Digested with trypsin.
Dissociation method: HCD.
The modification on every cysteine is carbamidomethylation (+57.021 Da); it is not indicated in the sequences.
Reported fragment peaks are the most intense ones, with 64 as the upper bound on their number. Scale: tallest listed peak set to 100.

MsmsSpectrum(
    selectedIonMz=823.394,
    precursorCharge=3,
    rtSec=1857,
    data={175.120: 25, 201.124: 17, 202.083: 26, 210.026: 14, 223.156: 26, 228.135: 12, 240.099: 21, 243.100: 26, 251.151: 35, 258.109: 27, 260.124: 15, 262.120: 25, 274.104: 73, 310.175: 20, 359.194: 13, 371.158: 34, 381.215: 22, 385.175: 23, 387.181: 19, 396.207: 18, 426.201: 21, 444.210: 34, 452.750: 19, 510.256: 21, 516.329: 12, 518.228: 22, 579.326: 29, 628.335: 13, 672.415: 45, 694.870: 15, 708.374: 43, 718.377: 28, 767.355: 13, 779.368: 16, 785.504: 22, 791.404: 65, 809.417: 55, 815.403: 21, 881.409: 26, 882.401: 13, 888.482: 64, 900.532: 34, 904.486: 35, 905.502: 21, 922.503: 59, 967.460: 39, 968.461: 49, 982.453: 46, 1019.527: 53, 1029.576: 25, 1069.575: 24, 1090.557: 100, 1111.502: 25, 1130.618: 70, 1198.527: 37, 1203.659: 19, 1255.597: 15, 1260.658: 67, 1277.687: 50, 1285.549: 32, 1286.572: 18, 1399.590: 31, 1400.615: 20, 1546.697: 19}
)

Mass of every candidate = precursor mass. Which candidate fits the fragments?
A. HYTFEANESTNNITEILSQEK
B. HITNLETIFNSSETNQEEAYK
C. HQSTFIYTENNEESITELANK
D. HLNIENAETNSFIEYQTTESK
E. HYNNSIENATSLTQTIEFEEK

Answer: B

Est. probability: 0.99
Peak annotations:
b7-H2O: 791.404
b8: 922.503
b7: 809.417
y8: 982.453
b6: 708.374
y10: 1198.527
b8-H2O: 904.486
b2: 251.151
y11: 1285.549
y12: 1399.590
b5: 579.326
a2: 223.156
y7: 881.409
y9: 1111.502
b9: 1069.575
y3: 381.215
y4: 510.256
y2: 310.175
b8-H2O(2+): 452.750
y13: 1546.697
b7-H2O(2+): 396.207
y6: 767.355